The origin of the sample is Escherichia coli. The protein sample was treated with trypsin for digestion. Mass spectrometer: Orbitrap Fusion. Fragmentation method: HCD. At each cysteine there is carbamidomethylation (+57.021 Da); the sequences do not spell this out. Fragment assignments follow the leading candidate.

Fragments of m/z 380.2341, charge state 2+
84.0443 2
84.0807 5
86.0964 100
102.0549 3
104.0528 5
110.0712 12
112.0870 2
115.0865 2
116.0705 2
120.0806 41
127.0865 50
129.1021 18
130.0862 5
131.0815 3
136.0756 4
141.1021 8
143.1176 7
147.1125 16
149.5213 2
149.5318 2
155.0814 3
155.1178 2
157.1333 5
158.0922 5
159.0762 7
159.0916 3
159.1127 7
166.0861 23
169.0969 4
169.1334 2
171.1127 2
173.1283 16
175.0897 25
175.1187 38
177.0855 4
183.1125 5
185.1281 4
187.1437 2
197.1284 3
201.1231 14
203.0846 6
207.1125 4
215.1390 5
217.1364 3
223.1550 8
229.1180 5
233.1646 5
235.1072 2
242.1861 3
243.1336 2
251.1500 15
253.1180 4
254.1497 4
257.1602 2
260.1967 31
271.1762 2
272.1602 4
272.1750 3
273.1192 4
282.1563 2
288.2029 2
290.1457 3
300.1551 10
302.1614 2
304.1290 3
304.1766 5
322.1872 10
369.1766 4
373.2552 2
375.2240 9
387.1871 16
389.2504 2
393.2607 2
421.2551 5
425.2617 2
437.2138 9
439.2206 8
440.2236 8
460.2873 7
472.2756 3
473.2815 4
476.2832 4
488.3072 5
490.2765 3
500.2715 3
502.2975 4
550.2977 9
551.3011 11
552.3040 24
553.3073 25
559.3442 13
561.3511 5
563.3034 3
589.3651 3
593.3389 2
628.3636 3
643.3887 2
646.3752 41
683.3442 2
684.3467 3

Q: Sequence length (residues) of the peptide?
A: The peptide is 7 residues long.

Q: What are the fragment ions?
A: y1 +K (147.1125); y2 +I (260.1967); y3 +D (375.2240); y4 +L (488.3072); y5 +A (559.3442); b2 +TV (201.1231); b3 +A (272.1602); b5 +LD (500.2715); y1-H2O (129.1021); y1-NH3 (130.0862); y2-H2O (242.1861); b2-H2O (183.1125); b3-H2O (254.1497); a2 (173.1283); a5 (472.2756); internal-ALD (300.1551); imm. K-NH3 (84.0807); imm. L/I (86.0964)

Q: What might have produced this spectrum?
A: TVALDIK
Chance of being right: 99%

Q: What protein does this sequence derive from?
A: N-acetylmuramoyl-L-alanine amidase AmiB (amiB, P26365), residues 58 to 64.

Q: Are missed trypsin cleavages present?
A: No site was missed.

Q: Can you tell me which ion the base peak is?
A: m/z 86.0964, ion imm. L/I, the immonium ion of leucine or isoleucine.